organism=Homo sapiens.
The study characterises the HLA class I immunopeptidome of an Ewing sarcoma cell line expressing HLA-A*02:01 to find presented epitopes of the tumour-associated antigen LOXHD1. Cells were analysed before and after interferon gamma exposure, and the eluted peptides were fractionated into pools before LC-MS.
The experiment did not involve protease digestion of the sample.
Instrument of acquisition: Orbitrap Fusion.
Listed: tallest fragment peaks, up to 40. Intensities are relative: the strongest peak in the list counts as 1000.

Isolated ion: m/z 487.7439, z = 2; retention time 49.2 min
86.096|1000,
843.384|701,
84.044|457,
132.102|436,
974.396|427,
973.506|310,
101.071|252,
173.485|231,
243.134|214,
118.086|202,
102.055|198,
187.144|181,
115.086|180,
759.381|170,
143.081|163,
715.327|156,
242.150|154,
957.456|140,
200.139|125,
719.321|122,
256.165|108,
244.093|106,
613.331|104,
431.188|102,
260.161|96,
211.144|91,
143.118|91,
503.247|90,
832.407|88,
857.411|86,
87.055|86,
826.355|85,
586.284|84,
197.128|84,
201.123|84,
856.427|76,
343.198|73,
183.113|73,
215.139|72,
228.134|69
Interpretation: AALSENEQL
Estimated confidence: 99%
Mods: none; Elemental formula: C40H67N11O17; Mass error: +1.6 ppm; Matched intensity: 66%; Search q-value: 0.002; Protein's organism: Homo sapiens
Peak labels:
imm. L/I 86.096
b8+ 843.384
imm. E-H2O 84.044
y1+ 132.102
imm. Q 101.071
y2-NH3+ 243.134
imm. E 102.055
a2+ 115.086
b2+ 143.081
b7+ 715.327
y2-H2O+ 242.150
y6+ 719.321
b3+ 256.165
internal EN 244.093
y2+ 260.161
y4+ 503.247
y7+ 832.407
imm. N 87.055
b8-NH3+ 826.355
b6+ 586.284
internal LS 201.123
b4+ 343.198
internal LS-H2O 183.113